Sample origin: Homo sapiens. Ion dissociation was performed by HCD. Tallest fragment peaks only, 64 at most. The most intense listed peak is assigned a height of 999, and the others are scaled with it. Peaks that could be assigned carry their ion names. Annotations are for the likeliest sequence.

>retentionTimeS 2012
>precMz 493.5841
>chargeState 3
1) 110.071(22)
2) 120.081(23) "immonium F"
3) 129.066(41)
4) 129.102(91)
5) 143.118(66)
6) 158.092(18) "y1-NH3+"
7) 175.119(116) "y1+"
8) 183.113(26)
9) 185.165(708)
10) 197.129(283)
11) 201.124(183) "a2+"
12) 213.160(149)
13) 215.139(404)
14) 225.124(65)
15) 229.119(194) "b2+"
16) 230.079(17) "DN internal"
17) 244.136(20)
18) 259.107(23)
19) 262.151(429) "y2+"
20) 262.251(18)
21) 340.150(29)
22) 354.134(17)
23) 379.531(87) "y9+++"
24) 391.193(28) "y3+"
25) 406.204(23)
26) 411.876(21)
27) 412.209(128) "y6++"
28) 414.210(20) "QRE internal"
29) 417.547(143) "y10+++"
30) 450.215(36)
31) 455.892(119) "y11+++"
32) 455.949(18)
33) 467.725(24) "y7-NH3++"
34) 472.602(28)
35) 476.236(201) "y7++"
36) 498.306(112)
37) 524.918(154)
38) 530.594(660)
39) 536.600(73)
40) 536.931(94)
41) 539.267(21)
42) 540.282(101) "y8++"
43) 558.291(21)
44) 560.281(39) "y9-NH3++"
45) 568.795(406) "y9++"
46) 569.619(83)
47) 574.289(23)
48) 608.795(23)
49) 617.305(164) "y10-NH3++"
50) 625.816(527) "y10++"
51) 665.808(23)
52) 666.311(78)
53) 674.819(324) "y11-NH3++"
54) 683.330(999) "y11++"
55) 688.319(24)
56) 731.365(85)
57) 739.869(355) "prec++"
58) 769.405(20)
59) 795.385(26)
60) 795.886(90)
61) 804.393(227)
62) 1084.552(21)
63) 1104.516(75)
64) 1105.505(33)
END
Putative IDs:
  IDNGKQREFESR [0.99]
Elemental formula: C61H99N21O22
Calculated monoisotopic mass: 1477.7274 Da
Mass error: +2.1 ppm
Bond coverage: 9 of 11
Source protein: Prelamin-A/C (LMNA, P02545)
Protein positions: 229-240
Precursor neutral mass: 1477.730 Da
Order not fixed by the main ion series: R7-F9